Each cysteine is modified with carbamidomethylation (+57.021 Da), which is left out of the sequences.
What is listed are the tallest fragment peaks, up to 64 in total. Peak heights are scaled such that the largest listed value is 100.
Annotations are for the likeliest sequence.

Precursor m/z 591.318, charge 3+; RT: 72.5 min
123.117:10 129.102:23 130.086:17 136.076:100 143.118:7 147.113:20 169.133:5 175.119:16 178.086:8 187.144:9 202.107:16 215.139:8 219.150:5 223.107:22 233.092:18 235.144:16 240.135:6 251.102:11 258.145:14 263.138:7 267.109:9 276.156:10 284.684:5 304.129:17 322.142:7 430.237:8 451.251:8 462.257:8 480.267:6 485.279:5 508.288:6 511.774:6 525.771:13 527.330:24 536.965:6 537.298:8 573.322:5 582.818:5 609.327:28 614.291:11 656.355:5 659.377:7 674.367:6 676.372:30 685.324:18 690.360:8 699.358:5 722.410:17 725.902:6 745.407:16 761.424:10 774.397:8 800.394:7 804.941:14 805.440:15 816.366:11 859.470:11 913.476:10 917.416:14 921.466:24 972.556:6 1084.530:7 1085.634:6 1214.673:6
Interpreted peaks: {"y1 +K": 147.113, "y2 +E": 276.156, "y4 +SV": 462.257, "y5 +F": 609.327, "y6 +I": 722.410, "y7 +H": 859.470, "y7^2": 430.237, "y8 +L": 972.556, "y9 +L": 1085.634, "y10 +E": 1214.673, "y11^2 +H": 676.372, "y12^2 +V": 725.902, "y13^2 +A": 761.424, "y14^2 +S": 804.941, "y14^3": 536.965, "b2 +YS": 251.102, "b3 +A": 322.142, "b7": 800.394, "b8 +L": 913.476, "b9^2 +H": 525.771, "b12^2 +IFS": 699.358, "y1-H2O": 129.102, "y1-NH3": 130.086, "y2-H2O": 258.145, "b2-H2O": 233.092, "b3-H2O": 304.129, "b12-H2O^2": 690.360, "a2": 223.107, "int. HE": 267.109, "imm. Y": 136.076, "y14^3 M+1": 537.298, "y14^2 M+1": 805.440}
Best candidate: YSAVHELLHIFSVEK
How sure: 99%
Close rivals: none
PTMs: none
Elemental formula: C83H126N20O23
Monoisotopic mass: 1770.9305 Da
Cleavages seen: 14 of 14
Order not fixed by the main ion series: none

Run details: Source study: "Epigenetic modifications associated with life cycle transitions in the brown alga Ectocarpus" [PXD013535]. Species sampled: Ectocarpus siliculosus. Protease: trypsin. Data were collected with HCD fragmentation on Q Exactive HF-X.